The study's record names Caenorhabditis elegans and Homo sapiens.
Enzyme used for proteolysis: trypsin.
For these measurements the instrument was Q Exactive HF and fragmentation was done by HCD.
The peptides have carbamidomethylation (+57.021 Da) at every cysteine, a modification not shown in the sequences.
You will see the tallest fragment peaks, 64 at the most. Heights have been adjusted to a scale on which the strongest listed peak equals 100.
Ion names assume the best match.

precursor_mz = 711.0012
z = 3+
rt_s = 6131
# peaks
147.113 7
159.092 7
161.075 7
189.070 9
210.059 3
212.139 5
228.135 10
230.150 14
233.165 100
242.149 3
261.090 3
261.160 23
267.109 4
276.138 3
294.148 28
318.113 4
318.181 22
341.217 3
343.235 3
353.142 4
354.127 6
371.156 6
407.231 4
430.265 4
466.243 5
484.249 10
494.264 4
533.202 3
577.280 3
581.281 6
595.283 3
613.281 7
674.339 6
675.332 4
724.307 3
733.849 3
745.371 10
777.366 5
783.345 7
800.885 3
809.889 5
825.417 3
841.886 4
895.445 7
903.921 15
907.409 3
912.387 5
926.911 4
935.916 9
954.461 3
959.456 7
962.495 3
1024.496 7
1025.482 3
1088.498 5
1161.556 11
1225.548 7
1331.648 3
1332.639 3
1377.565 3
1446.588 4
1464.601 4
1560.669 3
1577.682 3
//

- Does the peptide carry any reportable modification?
  Yes, this peptide carries oxidation on M18.

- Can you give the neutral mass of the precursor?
  Mass (neutral) 2129.982 Da, computed as (m/z − 1.00728) × 3.

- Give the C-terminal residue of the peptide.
  Lysine [K].

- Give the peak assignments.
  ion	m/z
y1	147.113
y2	294.148
y3	407.231
y4	494.264
y8	959.456
y9	1088.498
y10	1225.548
y10^2+	613.281
y13^2+	733.849
y14^2+	777.366
y15^2+	841.886
y16^2+	907.409
y17^2+	935.916
b2	261.160
b3	318.181
y2-64	230.150
y2-18	276.138
y3-64	343.235
y4-64	430.265
y9-64	1024.496
y10-64	1161.556
y10-64^2+	581.281
y14-64^2+	745.371
y15-64^2+	809.889
y17-64^2+	903.921
y17-18^2+	926.911
b10-18	1025.482
a2	233.165
internal GM-28	161.075
internal GM	189.070
internal AGI	242.149
internal ME	261.090
internal HE	267.109
internal GME	318.113

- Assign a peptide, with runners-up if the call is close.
  FLGMESAGIHETSYNSIM(+15.99)K
Confidence: 99%

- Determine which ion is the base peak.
  m/z 233.165: a2, the first 2 residues (FL), charge 1+, minus CO.

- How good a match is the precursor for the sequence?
  The error is +2.6 ppm relative to the theoretical m/z of 710.9993.

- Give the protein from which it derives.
  Actin-1 (act-1, P0DM41, Caenorhabditis elegans), residues 267 to 285; the same sequence is also encoded elsewhere (other genes: 2).